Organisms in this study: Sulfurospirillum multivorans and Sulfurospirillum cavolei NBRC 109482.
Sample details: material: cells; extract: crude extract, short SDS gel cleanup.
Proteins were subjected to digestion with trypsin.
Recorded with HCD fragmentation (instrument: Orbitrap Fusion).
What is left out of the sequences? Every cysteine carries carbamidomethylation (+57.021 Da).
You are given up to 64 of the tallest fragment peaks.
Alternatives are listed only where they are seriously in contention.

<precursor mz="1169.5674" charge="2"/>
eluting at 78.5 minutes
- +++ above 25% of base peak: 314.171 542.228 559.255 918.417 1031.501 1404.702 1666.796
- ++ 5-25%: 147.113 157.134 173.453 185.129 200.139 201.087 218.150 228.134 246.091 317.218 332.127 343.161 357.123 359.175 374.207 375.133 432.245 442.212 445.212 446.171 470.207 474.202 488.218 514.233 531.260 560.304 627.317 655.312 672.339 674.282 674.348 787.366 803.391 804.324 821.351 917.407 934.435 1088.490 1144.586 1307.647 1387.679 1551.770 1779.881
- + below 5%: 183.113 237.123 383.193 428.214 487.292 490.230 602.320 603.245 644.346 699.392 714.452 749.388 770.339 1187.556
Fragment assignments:
147.113: y1
157.134: a2
185.129: b2
200.139: y2-H2O
201.087: internal-AE
218.150: y2
228.134: internal-NI
246.091: internal-MN
314.171: b3
317.218: y3
332.127: internal-AEM
343.161: internal-NID
357.123: internal-EMN-H2O
359.175: internal-MNI
374.207: internal-PYL
375.133: internal-EMN
432.245: y4
445.212: b4
446.171: internal-AEMN
474.202: internal-MNID
487.292: internal-PYLI
488.218: internal-EMNI
490.230: internal-NIDF
531.260: a5
542.228: b5-NH3
559.255: b5
560.304: y5
602.320: internal-PYLID
644.346: a6
655.312: b6-NH3
672.339: b6
674.348: y6
770.339: b7-NH3
787.366: b7
803.391: y7
917.407: b8-NH3
918.417: y8
934.435: b8
1144.586: y10
1387.679: y12-NH3
1404.702: y12
1551.770: y13
1666.796: y14
1779.881: y15
Potential peptides: {"IAEMNIDFPYLIDENQDVAK": 0.99}
Modifications: none | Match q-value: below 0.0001 | Organism: Sulfurospirillum multivorans | Measured neutral mass: 2337.120 Da